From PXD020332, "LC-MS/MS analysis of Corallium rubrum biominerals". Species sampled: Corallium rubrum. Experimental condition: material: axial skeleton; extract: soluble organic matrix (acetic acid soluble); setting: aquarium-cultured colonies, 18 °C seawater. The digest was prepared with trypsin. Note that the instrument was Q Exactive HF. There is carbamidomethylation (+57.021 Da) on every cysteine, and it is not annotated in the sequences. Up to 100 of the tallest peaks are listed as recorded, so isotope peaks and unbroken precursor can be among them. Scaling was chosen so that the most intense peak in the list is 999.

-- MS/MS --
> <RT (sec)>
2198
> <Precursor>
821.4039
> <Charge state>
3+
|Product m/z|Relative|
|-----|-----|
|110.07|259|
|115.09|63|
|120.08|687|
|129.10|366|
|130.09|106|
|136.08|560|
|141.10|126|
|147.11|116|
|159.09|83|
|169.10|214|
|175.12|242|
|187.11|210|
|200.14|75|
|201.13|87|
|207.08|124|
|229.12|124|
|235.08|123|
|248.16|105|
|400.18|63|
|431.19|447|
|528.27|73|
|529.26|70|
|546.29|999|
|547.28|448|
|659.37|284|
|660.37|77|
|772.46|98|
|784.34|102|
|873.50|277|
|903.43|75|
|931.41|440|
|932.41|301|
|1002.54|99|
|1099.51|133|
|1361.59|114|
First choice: M[+31.9898]AGQVHQFPAFDVETLLPSNTK
How sure: 0.85
Close rivals: anything else (confidence 0.15)
Calculated monoisotopic mass: 2461.1948 Da; Cleavages seen: 12 of 21; Neutral mass: 2461.190 Da; Order not shown by the fragments: M1-A2, G3-Q7, P9-A10, F11-D12, P18-N20
Peak labels: {"147.11": "y1 +K", "248.16": "y2 +T", "546.29": "y5 +PSN", "659.37": "y6 +L", "772.46": "y7 +L", "873.50": "y8 +T", "1002.54": "y9 +E", "235.08": "b2 +M[+31.9898]A", "784.34": "b7", "931.41": "b8 +F", "1099.51": "b10 +PA", "1361.59": "b12 +FD", "129.10": "y1-H2O", "130.09": "y1-NH3", "528.27": "y5-H2O", "529.26": "y5-NH3", "207.08": "a2", "141.10": "internal-PA-CO", "169.10": "internal-PA", "201.13": "internal-VE-CO", "229.12": "internal-VE", "400.18": "internal-PSNT", "431.19": "internal-PAFD", "110.07": "H immonium", "120.08": "F immonium", "660.37": "y6 13C", "932.41": "b8 13C"}